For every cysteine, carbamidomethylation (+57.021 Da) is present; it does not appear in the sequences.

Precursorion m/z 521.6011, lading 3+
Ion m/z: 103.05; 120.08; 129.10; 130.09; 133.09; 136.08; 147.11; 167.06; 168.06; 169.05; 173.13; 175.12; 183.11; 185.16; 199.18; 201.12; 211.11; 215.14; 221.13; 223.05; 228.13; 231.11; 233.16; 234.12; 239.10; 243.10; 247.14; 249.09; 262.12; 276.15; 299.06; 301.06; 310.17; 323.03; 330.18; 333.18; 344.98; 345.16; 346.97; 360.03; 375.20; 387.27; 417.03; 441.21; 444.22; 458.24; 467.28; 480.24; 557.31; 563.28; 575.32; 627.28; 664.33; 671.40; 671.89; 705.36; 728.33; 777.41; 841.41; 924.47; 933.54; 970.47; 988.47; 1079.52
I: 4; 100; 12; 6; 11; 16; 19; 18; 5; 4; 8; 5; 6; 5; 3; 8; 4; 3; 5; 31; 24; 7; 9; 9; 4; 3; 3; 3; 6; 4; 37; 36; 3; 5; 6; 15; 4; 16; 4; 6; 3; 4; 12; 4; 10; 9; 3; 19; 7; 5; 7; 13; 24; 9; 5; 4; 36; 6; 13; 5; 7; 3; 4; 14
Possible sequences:
1) INFTVFLTM[+15.9949]FGEK	0.99
Modified residues: oxidation on M9; Formula: C74H111N15O20S; Calculated monoisotopic mass: 1561.7851 Da; Explained intensity: 55%; Cleavages seen: 10 of 12; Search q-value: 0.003; Neutral mass: 1561.781 Da; Stretches of unproven order: I1-N2, T4-V5
Matched peaks: 120.08 F immonium, 129.10 y1-H2O+, 130.09 y1-NH3+, 147.11 y1+, 173.13 TV-CO internal, 183.11 TV-H2O internal, 201.12 TV internal, 211.11 b2-NH3+, 215.14 LT internal, 228.13 b2+, 234.12 NF-CO internal, 247.14 VF internal, 249.09 TM[+15.9949] internal, 262.12 NF internal, 276.15 y2+, 333.18 y3+, 375.20 b3+, 458.24 b4-H2O+, 480.24 y4+, 557.31 b5-H2O+, 563.28 y5-CH4SO+, 575.32 b5+, 627.28 y5+, 664.33 y6-CH4SO+, 705.36 b6-NH3+, 728.33 y6+, 777.41 y7-CH4SO+, 841.41 y7+, 970.47 y8-H2O+, 988.47 y8+

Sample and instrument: The sample material stems from Danio rerio. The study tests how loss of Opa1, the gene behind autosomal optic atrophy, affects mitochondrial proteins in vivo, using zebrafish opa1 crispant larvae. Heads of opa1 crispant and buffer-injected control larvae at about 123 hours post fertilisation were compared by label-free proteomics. Sample conditions: material: larval heads. Cleaved with trypsin. The spectra were recorded on Q Exactive. Where isotope peaks gave a fragment's charge, it was converted to its singly charged m/z.